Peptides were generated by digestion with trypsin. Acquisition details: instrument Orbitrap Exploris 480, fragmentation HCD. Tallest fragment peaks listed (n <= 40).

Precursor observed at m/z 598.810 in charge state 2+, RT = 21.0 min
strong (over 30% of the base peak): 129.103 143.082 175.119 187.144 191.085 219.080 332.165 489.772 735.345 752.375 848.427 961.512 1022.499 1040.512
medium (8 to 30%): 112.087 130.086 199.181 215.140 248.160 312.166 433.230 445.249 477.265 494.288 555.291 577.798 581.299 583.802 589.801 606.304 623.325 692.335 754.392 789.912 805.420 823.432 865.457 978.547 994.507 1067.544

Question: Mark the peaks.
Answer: {"y1": 175.119, "y3": 494.288, "y4": 623.325, "y4^2+": 312.166, "y5": 752.375, "y6": 865.457, "y6^2+": 433.230, "y7": 978.547, "y7^2+": 489.772, "y8^2+": 555.291, "b2": 219.080, "b3": 332.165, "b4": 445.249, "b8": 1022.499, "y3-NH3": 477.265, "y4-NH3": 606.304, "y5-NH3": 735.345, "y6-NH3": 848.427, "y7-NH3": 961.512, "a2": 191.085, "a8": 994.507, "precursor-H2O^2+": 589.801, "immonium R-NH3": 112.087}

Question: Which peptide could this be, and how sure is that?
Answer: SMLLEEYRR [very strong, 99%]

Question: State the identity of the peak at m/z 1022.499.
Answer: m/z 1022.499, ion b8, the first 8 residues (SMLLEEYR), charge 1+.

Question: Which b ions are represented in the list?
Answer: b2, b3, b4 and b8.

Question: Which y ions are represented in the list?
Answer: y1, y3, y4, y5, y6, y7 and y8.